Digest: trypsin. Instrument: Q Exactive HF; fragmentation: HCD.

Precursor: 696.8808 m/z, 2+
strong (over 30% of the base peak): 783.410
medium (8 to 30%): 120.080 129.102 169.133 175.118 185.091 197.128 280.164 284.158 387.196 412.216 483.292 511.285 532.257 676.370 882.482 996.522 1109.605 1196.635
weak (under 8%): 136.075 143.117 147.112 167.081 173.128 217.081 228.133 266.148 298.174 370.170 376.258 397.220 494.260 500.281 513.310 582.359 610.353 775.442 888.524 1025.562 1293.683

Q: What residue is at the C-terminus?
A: That is arginine (R).

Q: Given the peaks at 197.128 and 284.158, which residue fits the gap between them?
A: Between the peaks lies a gap of 87.030, matching serine (S), for which the residue mass is 87.032.

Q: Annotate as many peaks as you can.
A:
y1 +R 175.118
y3 +PD 387.196
y4 +L 500.281
y6 +PW 783.410
y7 +V 882.482
y8 +N 996.522
y9 +L 1109.605
y10 +S 1196.635
y11 +P 1293.683
b2 +VP 197.128
b3 +S 284.158
b5 +LN 511.285
b6 +V 610.353
y3-NH3 370.170
b3-H2O 266.148
b5-NH3 494.260
a2 169.133
a5 483.292
a6 582.359
int(PS-H2O) 167.081
int(PS) 185.091
int(LN) 228.133
int(PSL-H2O) 280.164
int(PSL) 298.174
int(PWL) 397.220
int(PSLN) 412.216

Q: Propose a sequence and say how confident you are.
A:
- VPSLNVPWLPDR	99%